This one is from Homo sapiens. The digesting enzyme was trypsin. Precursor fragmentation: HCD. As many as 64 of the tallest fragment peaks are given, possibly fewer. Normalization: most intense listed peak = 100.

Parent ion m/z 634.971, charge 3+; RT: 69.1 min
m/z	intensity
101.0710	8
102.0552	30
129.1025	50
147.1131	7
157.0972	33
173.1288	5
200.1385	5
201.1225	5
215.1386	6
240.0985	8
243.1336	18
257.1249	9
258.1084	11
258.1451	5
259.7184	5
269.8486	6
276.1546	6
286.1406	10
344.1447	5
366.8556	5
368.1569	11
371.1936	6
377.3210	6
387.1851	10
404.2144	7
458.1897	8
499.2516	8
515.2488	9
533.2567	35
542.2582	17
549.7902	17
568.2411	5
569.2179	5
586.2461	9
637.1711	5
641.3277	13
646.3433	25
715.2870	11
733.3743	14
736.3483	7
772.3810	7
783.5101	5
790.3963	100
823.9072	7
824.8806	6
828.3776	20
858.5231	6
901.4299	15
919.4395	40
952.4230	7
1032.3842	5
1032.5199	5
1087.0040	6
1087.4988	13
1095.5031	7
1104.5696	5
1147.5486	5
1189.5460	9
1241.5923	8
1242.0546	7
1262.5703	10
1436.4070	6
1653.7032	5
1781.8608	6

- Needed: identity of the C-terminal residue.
  Lysine (K).

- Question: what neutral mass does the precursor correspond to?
  From (m/z − 1.00728) × 3 we get 1901.891 Da.

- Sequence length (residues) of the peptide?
  Length: 16 residues.

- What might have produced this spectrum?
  {"[Carbamyl]-LEQQVDDLEGSLEQEK": "confident"}

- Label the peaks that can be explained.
  y7 at 790.40, a1 at 129.10, y8 at 919.44, y4 at 533.26, b1 at 157.10, Imm-E at 102.06, y5 at 646.34, internal LE at 243.13, b4 at 542.26, y8-H2O at 901.43, y6 at 733.37, b5 at 641.33, internal EQ at 258.11, y11 at 1262.57, y3-NH3 at 387.19, b2 at 286.14, internal QQ at 257.12, y4-H2O at 515.25, internal QVDD at 458.19, Imm-Q at 101.07, internal EQ-H2O at 240.10, y7-H2O at 772.38, y1 at 147.11, b9-H2O at 1095.50, y13-H2O^2 at 736.35, y3 at 404.21, y2 at 276.15, internal LE-CO at 215.14, internal LEQ at 371.19, internal DDL at 344.14, a2 at 258.15, y9 at 1032.52, y10 at 1147.55, internal SL-CO at 173.13, internal SL at 201.12

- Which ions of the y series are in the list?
  y1, y2, y3, y4, y5, y6, y7, y8, y9, y10 and y11.

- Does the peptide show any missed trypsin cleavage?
  It has none.

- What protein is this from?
  Myosin-2 (MYH2, Q9UKX2), residues 1033 to 1048 (other genes whose proteins hold it: 5).